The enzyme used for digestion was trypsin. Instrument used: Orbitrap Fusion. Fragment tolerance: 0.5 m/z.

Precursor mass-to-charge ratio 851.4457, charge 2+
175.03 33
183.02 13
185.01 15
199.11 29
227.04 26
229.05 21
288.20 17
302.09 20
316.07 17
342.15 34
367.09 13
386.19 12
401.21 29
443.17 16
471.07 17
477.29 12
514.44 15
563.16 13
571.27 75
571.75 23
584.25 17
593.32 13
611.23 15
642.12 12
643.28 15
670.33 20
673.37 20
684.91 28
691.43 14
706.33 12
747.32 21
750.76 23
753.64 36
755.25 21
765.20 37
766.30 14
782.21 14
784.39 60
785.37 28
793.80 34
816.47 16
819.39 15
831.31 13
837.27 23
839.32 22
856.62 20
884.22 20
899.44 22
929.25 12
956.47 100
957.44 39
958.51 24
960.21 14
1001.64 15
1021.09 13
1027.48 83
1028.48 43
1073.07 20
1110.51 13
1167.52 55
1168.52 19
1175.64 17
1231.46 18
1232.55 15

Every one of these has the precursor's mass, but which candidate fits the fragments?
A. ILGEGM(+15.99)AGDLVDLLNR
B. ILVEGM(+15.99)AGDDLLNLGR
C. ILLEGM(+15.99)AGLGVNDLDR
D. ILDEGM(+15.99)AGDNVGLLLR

D. Matched fragment ions of the b and y series: 4 for A, 2 for B, 4 for C and 14 for D.

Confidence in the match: 99%
Peak annotations:
y(1) 175.03
a(2) 199.11
b(2) 227.04
y(2) 288.20
b(3) 342.15
y(3) 401.21
a(4) 443.17
b(4) 471.07
y(10)++ or y(4) 514.44
y(5) 571.27
y(6) 670.33
y(7) 784.39
y(7) isotope 785.37
y(8) 899.44
y(9) 956.47
y(9) isotope 957.44
y(10) 1027.48
y(10) isotope 1028.48
y(12) 1231.46
y(12) isotope 1232.55